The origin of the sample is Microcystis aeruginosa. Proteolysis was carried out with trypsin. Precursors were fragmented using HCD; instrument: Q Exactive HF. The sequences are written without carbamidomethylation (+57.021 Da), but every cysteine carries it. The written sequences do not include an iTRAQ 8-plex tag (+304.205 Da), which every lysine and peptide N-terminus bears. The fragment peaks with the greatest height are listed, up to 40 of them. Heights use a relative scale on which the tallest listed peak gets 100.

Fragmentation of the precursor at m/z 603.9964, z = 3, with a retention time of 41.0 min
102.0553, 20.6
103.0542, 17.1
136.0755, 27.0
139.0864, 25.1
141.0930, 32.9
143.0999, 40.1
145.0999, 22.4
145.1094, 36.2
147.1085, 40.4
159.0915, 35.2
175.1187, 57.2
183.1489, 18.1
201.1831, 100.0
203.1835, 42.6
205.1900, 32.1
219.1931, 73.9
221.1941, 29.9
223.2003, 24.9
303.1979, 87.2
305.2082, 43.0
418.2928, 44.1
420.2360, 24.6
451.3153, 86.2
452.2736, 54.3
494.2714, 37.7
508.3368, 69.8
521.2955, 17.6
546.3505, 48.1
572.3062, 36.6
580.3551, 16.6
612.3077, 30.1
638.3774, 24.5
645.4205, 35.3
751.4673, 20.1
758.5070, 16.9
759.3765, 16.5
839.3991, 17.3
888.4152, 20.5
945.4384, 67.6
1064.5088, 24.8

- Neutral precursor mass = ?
  (m/z − 1.00728) × 3 = 1808.967 Da.

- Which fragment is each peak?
  451.3153 -> y1; 508.3368 -> y2; 303.1979 -> y3++; 452.2736 -> b1; 612.3077 -> b2; 759.3765 -> b3; 888.4152 -> b4; 945.4384 -> b5; 102.0553 -> imm E; 305.2082 -> whole tag

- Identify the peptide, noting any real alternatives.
  FCFEGFLPGK
Certainty: 99%
Alternative assignments: n/a

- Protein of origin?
  Ribosomal RNA small subunit methyltransferase I (rsmI, B0JX59), residues 132 to 141.

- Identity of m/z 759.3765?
  The m/z 759.3765 peak is b3, meaning the first 3 residues (FCF), charge 1+.

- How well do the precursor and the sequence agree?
  Calculated m/z 603.9988 implies an error of -3.9 ppm.

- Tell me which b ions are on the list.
  b1, b2, b3, b4 and b5.